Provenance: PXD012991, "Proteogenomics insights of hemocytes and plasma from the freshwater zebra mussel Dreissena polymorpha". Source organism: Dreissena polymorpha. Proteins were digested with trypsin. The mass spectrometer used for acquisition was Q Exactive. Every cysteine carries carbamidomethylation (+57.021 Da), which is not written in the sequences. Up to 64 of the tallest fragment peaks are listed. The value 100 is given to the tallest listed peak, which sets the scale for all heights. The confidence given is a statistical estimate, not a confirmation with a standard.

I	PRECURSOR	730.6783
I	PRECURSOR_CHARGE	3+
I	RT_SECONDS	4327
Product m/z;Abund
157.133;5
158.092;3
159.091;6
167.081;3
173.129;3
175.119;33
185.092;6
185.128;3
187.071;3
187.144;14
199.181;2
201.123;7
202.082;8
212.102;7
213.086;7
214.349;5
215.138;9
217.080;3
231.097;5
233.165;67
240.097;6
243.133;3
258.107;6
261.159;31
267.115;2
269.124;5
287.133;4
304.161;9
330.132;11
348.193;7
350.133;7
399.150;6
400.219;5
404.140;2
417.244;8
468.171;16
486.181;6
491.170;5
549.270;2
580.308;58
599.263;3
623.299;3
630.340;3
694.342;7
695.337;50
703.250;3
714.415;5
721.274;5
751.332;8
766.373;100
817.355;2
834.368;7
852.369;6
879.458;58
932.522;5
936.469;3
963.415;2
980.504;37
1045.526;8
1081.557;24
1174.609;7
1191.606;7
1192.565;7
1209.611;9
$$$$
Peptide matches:
#1 FLSSNSDTEQTTLADYIER [0.99]
Modified residues: none
Matched intensity: 81%
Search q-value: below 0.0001
Protein match: Histidine kinase/HSP90-like ATPase domain-containing protein (DPMN_005153, A0A9D4MS56)
Taxon: Dreissena polymorpha
Stretches of unproven order: F1-L2, S4-N5, S6-D7
Peaks accounted for: 175.119 y1, 304.161 y2, 417.244 y3, 580.308 y4, 695.337 y5, 766.373 y6, 879.458 y7, 980.504 y8, 1081.557 y9, 1209.611 y10, 261.159 b2, 348.193 b3, 549.270 b5, 751.332 b7, 852.369 b8, 158.092 y1-NH3, 287.133 y2-NH3, 400.219 y3-NH3, 1191.606 y10-H2O, 834.368 b8-H2O, 963.415 b9-H2O, 233.165 a2, 157.133 internal-LA-CO, 173.129 internal-LS-CO, 185.128 internal-LA, 187.071 internal-AD, 187.144 internal-TL-CO, 201.123 internal-LS, 202.082 internal-SN, 213.086 internal-TE-H2O, 215.138 internal-TL, 217.080 internal-DT, 231.097 internal-TE, 240.097 internal-EQ-H2O, 243.133 internal-IE, 258.107 internal-EQ, 350.133 internal-ADY, 404.140 internal-SNSD